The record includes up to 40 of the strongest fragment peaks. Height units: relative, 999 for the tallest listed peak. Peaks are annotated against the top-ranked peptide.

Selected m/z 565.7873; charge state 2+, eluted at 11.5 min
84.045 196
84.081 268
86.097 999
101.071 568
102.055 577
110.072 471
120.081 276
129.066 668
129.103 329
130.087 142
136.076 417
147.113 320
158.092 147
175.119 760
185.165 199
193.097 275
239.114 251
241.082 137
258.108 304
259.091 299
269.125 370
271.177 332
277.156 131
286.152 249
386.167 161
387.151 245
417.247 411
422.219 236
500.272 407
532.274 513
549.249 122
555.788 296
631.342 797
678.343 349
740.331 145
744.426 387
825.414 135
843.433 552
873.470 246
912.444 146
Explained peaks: {"147.113": "y1", "417.247": "y4", "532.274": "y5", "631.342": "y6", "744.426": "y7", "873.470": "y8", "129.066": "b2", "258.108": "b3", "387.151": "b4", "129.103": "y1-H2O", "130.087": "y1-NH3", "101.071": "a2", "241.082": "int. EE-H2O", "259.091": "int. EE", "386.167": "int. VDGN", "84.045": "imm(E-H2O)", "84.081": "imm(K-NH3)", "86.097": "imm(L/I)", "102.055": "imm(E)"}
Best candidate: GAEEIVDGNVK
Estimated probability: 99%
Modified residues: none
Chemical formula: C47H79N13O19
Precursor mass error: -1.3 ppm
Share of listed intensity explained: 55%
Bond coverage: 7 of 10
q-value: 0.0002
Precursor neutral mass: 1129.560 Da

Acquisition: The sample originates from Homo sapiens. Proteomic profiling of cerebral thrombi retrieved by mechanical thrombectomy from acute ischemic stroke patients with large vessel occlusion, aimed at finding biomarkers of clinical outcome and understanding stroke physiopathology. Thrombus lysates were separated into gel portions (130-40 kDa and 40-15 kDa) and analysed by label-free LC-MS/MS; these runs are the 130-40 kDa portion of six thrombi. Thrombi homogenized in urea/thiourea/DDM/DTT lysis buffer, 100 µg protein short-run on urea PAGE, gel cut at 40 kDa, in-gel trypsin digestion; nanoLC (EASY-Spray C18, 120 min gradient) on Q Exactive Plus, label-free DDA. Peptides were generated by digestion with trypsin. Fragmentation was done with HCD.